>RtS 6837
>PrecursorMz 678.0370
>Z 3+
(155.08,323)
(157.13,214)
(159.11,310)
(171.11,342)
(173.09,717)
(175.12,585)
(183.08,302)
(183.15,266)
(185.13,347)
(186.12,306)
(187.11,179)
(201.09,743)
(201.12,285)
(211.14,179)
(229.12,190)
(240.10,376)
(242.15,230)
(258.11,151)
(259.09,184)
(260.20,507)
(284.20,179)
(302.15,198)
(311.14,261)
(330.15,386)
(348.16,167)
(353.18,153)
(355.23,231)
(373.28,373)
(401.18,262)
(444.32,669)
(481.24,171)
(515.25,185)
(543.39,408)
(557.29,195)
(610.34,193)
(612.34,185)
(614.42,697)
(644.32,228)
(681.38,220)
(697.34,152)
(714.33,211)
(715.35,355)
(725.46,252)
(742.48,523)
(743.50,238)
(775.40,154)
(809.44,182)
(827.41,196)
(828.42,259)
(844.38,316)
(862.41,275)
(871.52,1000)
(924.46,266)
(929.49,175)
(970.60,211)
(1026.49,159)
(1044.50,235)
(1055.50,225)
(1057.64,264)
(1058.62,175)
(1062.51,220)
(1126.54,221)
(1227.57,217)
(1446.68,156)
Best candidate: EAFAGKEELSVEQAVALIK
P(correct): 0.99
PTMs: none | Elemental formula: C91H150N22O30 | Monoisotopic mass: 2031.0888 Da | Intensity explained: 60% | Bonds covered: 10 of 18 | Order taken from the database: E1-A2, A4-S10, I18-K19
Ions assigned: 260.20 y2 +IK; 373.28 y3 +L; 444.32 y4 +A; 543.39 y5 +V; 614.42 y6 +A; 742.48 y7 +Q; 871.52 y8 +E; 970.60 y9 +V; 201.09 b2 +EA; 348.16 b3 +F; 1062.51 b10; 725.46 y7-NH3; 183.08 b2-H2O; 330.15 b3-H2O; 401.18 b4-H2O; 715.35 b7-H2O; 844.38 b8-H2O; 1044.50 b10-H2O; 173.09 a2; 159.11 SV-CO internal; 171.11 AV internal; 186.12 GK internal; 187.11 SV internal; 201.12 LS internal; 229.12 VE internal; 240.10 EQ-H2O internal; 242.15 AVA internal; 258.11 EQ internal; 259.09 EE internal; 284.20 VAL internal; 355.23 AVAL internal
Likely interfering peptide: LAAAEEEIINPLSMTAMDQAGQIHR/4 at m/z 678.09, with 175.12 y1; 185.13 b2; 610.34 y5; 681.38 y6; 714.33 b7; 809.44 y7; 827.41 b8; 924.46 y8; 1055.50 y9; 1126.54 y10

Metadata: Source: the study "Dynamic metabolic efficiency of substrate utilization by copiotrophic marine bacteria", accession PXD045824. The study covers Alteromonas macleodii and Ruegeria pomeroyi DSS-3. Sample details: strain: DSS-3; material: cells; medium: acetate. The proteins underwent trypsin digestion. Mass spectrometer used: Orbitrap Fusion.